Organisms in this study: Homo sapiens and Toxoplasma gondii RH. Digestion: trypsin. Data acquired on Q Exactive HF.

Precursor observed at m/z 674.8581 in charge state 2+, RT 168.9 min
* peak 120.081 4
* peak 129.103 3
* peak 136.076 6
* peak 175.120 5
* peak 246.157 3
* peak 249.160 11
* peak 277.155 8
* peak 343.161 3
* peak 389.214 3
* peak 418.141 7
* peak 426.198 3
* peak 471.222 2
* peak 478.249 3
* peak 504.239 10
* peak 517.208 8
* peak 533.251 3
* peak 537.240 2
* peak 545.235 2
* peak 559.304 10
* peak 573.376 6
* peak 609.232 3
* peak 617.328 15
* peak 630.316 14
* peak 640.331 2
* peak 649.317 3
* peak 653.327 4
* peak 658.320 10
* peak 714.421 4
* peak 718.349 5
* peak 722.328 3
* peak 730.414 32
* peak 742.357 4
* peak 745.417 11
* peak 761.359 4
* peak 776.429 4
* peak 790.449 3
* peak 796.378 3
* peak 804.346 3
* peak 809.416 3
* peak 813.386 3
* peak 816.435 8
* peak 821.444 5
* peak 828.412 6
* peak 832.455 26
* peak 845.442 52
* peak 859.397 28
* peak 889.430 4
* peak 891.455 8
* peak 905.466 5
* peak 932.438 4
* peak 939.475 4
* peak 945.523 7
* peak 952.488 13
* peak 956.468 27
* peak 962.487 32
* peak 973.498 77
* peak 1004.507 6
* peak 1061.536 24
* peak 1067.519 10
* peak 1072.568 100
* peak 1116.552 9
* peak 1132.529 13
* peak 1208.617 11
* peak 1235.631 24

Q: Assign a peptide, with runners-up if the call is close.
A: IYVQDLLEEAR
Confidence: 99%

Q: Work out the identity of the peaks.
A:
136.076  immonium Y
175.120  y1
246.157  y2
249.160  a2
277.155  b2
343.161  VQD internal
478.249  y8-H2O++
504.239  y4
617.328  y5
730.414  y6
828.412  y7-NH3
845.442  y7
956.468  y8-NH3
973.498  y8
1072.568  y9
1235.631  y10

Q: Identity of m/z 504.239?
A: The ion observed at m/z 504.239 is y4. It represents the last 4 residues (EEAR), charge 1+.